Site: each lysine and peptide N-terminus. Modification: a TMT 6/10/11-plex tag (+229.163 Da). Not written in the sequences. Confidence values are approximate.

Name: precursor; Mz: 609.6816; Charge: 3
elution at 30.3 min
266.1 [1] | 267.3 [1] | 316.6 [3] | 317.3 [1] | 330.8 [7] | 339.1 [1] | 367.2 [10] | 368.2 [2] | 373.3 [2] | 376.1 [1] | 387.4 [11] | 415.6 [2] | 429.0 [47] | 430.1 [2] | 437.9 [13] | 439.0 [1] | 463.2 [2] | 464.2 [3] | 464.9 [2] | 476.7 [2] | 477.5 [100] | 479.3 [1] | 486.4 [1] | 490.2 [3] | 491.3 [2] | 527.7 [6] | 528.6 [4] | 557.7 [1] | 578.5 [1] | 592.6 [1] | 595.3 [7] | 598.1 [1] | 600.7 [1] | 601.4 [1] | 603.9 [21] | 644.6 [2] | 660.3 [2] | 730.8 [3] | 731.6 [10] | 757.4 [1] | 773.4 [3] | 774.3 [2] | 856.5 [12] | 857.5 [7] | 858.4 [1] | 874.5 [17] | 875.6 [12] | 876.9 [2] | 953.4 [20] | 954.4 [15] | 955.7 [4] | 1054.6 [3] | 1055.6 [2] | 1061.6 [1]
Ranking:
1. HPPVLTPPDQEVIR (confidence 99%)
Modified residues: only the fixed ones; Chemical formula: C80[13C]4H136N21[15N]O23; Precursor error: -1.3 ppm; Explained intensity: 79%; Cleavages seen: 6 of 13; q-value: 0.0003; Order taken from the database: P3-V4, P8-R14
Assignments: b4^2 (330.8) | b1 (367.2) | b1 13C (368.2) | y3 or b5^2 (387.4) | y7^2 (429.0) | b6^2 (437.9) | b2 (464.2) | y8^2 (477.5) | y9^2 (527.7) | parent-H2O^3 (603.9) | y13^2 (730.8) | b5 (773.4) | y7 or b6-H2O (856.5) | b6 (874.5) | b6 13C (875.6) | y8 (953.4) | y8 13C (954.4) | y9 (1054.6) | y9 13C (1055.6)

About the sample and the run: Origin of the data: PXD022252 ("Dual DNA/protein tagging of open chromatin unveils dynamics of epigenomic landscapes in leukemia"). Sample origin: Homo sapiens. Recorded for this sample: material: nuclear lysate; extract: streptavidin enrichment of biotin-tagged chromatin proteins. The protease used was trypsin. Precursors were fragmented using CID; instrument: LTQ Orbitrap. The fragment scans are low resolution (about ±0.5 m/z).